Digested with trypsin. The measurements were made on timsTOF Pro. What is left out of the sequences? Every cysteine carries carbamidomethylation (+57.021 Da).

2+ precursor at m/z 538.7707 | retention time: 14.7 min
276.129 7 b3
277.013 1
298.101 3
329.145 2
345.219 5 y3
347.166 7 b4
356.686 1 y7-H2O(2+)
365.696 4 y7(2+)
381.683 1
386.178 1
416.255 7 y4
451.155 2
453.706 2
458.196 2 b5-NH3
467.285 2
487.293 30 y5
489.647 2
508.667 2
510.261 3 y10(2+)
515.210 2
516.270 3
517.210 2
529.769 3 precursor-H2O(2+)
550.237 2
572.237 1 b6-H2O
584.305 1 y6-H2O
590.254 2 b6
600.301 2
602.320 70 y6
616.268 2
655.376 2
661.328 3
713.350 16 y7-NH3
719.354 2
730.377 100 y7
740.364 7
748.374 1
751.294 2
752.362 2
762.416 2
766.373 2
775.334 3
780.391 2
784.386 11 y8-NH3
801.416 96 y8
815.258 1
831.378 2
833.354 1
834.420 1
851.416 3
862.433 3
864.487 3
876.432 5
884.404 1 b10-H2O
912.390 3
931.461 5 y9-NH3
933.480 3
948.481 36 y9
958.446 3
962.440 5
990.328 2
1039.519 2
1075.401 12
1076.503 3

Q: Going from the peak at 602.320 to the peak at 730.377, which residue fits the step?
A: The distance between the peaks is 128.057, which fits the residue mass of glutamine (Q), 128.059.

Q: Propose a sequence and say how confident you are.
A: GAFAQDAAAVR
Conf.: 99%

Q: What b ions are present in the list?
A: b3, b4 and b6.